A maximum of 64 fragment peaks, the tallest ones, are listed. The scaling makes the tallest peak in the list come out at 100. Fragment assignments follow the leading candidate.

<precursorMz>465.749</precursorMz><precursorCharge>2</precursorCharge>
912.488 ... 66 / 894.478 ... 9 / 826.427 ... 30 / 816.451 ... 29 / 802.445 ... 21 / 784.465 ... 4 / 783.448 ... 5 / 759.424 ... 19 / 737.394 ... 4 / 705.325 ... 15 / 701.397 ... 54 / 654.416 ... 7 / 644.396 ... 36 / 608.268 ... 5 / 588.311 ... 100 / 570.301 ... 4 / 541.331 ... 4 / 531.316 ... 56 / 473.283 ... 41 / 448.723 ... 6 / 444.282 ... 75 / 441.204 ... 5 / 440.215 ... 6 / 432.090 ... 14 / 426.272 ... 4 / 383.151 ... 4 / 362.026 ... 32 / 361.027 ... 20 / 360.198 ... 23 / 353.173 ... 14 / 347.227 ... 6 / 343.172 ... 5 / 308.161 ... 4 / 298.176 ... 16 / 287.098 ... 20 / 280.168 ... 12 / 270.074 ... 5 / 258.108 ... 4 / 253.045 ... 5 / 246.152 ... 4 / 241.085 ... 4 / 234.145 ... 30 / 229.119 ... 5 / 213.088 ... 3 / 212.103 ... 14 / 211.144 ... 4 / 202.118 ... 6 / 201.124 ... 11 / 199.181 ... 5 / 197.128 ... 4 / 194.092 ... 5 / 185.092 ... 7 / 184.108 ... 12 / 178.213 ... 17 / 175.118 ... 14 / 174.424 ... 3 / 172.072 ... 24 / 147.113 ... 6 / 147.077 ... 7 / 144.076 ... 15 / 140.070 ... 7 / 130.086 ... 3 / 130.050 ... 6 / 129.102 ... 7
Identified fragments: y1-H2O = 129.102, y1-NH3 = 130.086, a2 = 144.076, y1 = 147.113, b2 = 172.072, y2 = 234.145, b3-NH3 = 270.074, internal-LSP-H2O = 280.168, b3 = 287.098, internal-LSP = 298.176, y3 = 347.227, b4-NH3 = 383.151, y4-H2O = 426.272, y4 = 444.282, y5 = 531.316, y6 = 644.396, y7 = 759.424, y8 = 816.451
Peptide matches:
- NGDLSPLSK - 0.99
Calculated monoisotopic mass: 929.4818 Da
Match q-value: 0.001
Neutral mass: 929.483 Da

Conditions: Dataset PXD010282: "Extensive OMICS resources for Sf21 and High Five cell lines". The study's record names Spodoptera frugiperda and Trichoplusia ni. Conditions of this sample: strain: High Five; material: cells; extract: tryptic peptides, high pH reversed-phase prefractionated; method: MaxQuant Andromeda peak list, HCD FTMS. The digest was prepared with trypsin. Note that fragments of known charge are reported as if singly charged.